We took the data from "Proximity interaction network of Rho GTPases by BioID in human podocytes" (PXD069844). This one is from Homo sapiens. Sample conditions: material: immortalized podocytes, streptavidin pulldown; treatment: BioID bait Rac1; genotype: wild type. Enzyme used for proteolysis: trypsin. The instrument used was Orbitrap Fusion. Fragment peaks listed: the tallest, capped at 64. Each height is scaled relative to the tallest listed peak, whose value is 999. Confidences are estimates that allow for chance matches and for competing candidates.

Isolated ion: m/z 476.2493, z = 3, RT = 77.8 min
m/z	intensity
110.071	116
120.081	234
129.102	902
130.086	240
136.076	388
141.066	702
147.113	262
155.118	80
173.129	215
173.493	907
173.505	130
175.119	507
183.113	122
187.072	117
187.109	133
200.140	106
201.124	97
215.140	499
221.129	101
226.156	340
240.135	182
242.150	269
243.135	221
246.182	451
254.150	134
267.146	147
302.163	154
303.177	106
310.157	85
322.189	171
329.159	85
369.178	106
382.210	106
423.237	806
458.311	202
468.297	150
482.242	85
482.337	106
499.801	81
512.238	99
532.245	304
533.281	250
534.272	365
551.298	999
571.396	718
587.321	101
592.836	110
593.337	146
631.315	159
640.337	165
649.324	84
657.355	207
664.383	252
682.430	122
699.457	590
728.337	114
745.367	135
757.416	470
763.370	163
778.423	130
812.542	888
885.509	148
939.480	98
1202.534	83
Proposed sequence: EKEYVNIQTFR [99%]
Modified residues: none
Calculated monoisotopic mass: 1425.7252 Da
Error: +0.6 ppm
Matched intensity: 31%
Bond coverage: 6 of 10
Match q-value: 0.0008
Species: Homo sapiens
Precursor neutral mass: 1425.726 Da
Residues the ladder does not order: E1-V5
Interpreted peaks:
120.081	imm F
136.076	imm Y
175.119	y1
240.135	b2-H2O
267.146	y4-H2O++
322.189	y2
369.178	b3-H2O
423.237	y3
532.245	b4-H2O
533.281	y4-H2O
534.272	y4-NH3
551.298	y4
631.315	b5-H2O
649.324	b5
664.383	y5
763.370	b6
778.423	y6